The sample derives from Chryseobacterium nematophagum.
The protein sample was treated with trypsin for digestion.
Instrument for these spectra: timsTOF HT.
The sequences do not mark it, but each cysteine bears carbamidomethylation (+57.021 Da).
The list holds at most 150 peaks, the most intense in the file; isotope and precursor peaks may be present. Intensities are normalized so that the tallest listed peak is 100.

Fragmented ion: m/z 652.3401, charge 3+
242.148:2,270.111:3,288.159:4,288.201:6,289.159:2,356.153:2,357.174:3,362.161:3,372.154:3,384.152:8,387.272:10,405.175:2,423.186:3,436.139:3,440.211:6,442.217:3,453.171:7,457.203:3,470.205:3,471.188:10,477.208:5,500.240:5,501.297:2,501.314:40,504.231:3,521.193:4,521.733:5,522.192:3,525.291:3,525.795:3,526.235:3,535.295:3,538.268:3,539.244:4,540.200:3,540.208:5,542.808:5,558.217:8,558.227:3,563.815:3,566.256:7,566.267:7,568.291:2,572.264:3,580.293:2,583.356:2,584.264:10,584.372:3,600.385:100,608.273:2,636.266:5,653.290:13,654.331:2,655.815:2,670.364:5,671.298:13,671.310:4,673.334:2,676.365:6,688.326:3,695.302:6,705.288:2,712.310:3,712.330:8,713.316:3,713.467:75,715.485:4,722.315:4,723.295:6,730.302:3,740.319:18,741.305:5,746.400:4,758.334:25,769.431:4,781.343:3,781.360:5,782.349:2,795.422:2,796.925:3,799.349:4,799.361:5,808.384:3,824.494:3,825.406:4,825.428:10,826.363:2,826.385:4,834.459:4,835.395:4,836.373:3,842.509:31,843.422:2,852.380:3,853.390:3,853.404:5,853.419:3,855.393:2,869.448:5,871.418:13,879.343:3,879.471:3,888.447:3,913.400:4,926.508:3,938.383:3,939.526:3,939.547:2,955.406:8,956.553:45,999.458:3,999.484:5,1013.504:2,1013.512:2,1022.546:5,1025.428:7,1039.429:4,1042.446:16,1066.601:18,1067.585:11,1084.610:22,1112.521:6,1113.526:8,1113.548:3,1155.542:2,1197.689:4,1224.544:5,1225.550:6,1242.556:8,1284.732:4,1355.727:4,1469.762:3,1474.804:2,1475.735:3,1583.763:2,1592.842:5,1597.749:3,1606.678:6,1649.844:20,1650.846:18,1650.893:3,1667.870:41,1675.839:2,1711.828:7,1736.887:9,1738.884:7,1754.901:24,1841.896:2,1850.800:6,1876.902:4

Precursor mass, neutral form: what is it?
Taking the proton mass 1.00728 off the m/z and then multiplying by 3 gives 1953.998 Da.

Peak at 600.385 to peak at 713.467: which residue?
The interval measures 113.082 and matches leucine or isoleucine (L/I), residue mass 113.084.

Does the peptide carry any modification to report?
Nope.

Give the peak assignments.
242.148 (internal IQ); 270.111 (internal PDG); 288.159 (b3); 288.201 (y2); 372.154 (internal QNE); 384.152 (internal PDGN); 387.272 (y3); 500.240 (b5); 501.314 (y4); 539.244 (b6-H2O); 542.808 (y9 2+); 583.356 (y5-NH3); 584.264 (internal PDGNSI); 600.385 (y5); 671.298 (b7); 713.467 (y6); 740.319 (b8-H2O); 741.305 (b8-NH3); 758.334 (b8); 824.494 (y7-H2O); 825.428 (y15-H2O 2+); 842.509 (y7); 843.422 (a9); 853.404 (b9-H2O); 869.448 (y16-NH3 2+); 871.418 (b9); 939.526 (y8-NH3); 956.553 (y8); 999.484 (b10); 1066.601 (y9-H2O); 1067.585 (y9-NH3); 1084.610 (y9); 1113.526 (b11); 1197.689 (y10); 1224.544 (b12-H2O); 1225.550 (b12-NH3); 1242.556 (b12); 1284.732 (y11); 1667.870 (y15); 1736.887 (y16-H2O); 1754.901 (y16)

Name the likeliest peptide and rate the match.
SLSPDGNSIQNEIVNVIR - 90%

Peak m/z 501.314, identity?
The ion y4 gives the peak at m/z 501.314; it corresponds to the last 4 residues (NVIR), charge 1+.

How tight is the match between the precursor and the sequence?
The theoretical value, m/z 652.3446, yields a relative error of -6.9 ppm.

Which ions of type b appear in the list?
b3, b5, b7, b8, b9, b10, b11 and b12.